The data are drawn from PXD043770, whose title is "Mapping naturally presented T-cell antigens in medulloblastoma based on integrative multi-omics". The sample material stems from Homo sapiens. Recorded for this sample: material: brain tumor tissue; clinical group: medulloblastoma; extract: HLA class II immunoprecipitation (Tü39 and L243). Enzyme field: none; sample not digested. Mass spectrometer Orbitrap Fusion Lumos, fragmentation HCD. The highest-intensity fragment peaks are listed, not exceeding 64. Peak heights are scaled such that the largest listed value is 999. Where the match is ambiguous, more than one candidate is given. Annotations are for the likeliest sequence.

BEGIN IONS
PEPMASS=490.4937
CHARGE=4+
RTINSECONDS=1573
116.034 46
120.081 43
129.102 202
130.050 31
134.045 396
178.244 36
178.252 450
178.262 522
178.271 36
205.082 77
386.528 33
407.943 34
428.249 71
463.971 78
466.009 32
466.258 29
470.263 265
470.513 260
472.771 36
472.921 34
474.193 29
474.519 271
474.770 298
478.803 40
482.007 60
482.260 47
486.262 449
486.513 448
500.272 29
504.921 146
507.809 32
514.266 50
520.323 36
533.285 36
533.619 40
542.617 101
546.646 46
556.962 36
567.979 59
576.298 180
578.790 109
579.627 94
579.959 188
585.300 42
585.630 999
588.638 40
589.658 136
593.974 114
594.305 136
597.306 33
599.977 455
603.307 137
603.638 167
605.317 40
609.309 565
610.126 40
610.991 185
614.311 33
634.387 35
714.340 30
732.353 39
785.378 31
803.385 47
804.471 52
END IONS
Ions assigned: {"134.045": "y1", "205.082": "y2", "603.307": "y5", "732.353": "y6", "803.385": "y7", "514.266": "b8++", "578.790": "b9++", "614.311": "b10++", "504.921": "b12+++", "542.617": "b13+++", "585.630": "b14+++", "609.309": "b15+++", "116.034": "y1-H2O", "585.300": "y5-H2O", "714.340": "y6-H2O", "785.378": "y7-H2O"}
Peptide call: EERKRAQEEAERLEAD - very strong, 99%
Mods: none | Theoretical neutral mass: 1957.9453 Da | Mass error: +0.2 ppm | Bond coverage: 8 of 15 | Protein: Ezrin (EZR, P15311) | Location: 377-392 | Neutral mass: 1957.946 Da | Order not shown by the fragments: E1-E8